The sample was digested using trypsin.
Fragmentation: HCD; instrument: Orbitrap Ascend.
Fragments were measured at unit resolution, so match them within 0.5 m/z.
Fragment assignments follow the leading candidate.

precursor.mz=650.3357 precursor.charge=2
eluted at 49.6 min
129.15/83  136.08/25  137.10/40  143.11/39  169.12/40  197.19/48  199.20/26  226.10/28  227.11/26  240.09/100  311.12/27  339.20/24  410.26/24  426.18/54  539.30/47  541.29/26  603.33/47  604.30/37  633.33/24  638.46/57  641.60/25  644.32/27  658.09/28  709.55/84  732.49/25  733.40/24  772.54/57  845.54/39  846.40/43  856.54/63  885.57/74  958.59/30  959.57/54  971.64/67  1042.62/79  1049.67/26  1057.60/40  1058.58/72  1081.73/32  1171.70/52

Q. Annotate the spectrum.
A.
b2-H2O: 240.09
y7: 709.55
y10: 1042.62
y9: 971.64
y8: 856.54
y6: 638.46
b4-H2O: 426.18
y5: 539.30
y1-H2O: 137.10
y2: 226.10
b6-H2O: 644.32
b3-H2O: 311.12
precursor-H2O(2+): 641.60
y3: 339.20
y4: 410.26

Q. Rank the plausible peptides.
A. EQADFAVEALAK(+8.01) [confident]

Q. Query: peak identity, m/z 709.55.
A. You are looking at y7 at m/z 709.55, which corresponds to the last 7 residues (AVEALAK), charge 1+.

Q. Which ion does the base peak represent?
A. m/z 240.09 is identified as b2-H2O, representing the first 2 residues (EQ), charge 1+ after loss of water.

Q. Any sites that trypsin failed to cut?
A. No, none.